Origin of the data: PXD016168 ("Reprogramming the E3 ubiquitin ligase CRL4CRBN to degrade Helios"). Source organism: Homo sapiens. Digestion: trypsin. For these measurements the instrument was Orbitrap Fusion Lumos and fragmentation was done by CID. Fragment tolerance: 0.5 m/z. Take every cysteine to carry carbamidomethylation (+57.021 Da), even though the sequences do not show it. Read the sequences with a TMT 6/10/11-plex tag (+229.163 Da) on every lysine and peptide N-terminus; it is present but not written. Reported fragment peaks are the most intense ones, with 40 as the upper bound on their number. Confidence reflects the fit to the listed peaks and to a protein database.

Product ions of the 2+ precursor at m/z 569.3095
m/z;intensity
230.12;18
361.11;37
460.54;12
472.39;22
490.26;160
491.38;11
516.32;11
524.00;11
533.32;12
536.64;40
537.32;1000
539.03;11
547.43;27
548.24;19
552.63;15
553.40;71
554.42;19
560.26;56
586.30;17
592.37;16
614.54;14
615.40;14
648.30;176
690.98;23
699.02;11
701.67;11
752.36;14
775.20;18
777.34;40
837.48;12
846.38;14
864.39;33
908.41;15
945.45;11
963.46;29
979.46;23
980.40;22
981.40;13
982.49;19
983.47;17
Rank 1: GVFDESVR - 0.99
PTMs: only the fixed ones | Chemical formula: C47[13C]4H81N12[15N]O16 | Precursor mass error: +1.4 ppm | Bonds covered: 4 of 7 | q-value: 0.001 | Precursor neutral mass: 1136.604 Da | Residues the ladder does not order: G1-D4
Peak assignments: 648.30: b(4) | 490.26: y(4) | 560.26: precursor-H2O 2+ | 777.34: b(5) | 361.11: y(3) | 864.39: b(6) | 963.46: b(7) | 491.38: y(4) iso1